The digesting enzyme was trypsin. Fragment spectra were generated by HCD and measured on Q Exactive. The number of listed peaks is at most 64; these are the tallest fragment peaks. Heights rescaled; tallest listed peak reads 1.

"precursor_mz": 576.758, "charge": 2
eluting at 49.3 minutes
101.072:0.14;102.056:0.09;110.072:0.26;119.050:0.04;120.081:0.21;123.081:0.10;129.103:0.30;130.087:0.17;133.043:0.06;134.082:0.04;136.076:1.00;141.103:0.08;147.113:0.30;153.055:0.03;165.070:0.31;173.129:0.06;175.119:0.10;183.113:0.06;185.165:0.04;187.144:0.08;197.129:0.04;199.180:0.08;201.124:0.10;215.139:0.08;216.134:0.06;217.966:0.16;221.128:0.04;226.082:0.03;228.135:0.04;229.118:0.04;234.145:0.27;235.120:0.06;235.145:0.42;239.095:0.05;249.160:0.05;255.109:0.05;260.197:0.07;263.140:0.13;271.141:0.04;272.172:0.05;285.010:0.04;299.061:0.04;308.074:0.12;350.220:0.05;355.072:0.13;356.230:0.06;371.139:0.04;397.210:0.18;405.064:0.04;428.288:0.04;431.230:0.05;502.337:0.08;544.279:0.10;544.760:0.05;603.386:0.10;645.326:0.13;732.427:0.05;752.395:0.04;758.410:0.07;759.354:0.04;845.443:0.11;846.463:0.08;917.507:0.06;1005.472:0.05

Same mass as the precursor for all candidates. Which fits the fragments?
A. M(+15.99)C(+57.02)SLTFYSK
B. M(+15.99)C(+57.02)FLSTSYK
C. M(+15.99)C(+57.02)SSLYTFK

The answer is A, M(+15.99)C(+57.02)SLTFYSK.

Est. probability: 0.99
Interpreted peaks:
147.113,y1
234.145,y2
397.210,y3
544.279,y4
645.326,y5
758.410,y6
845.443,y7
1005.472,y8
308.074,b2
129.103,y1-18
130.087,y1-17
216.134,y2-18
544.760,precursor-64^2
120.081,F immonium
133.043,C(cam) immonium
136.076,Y immonium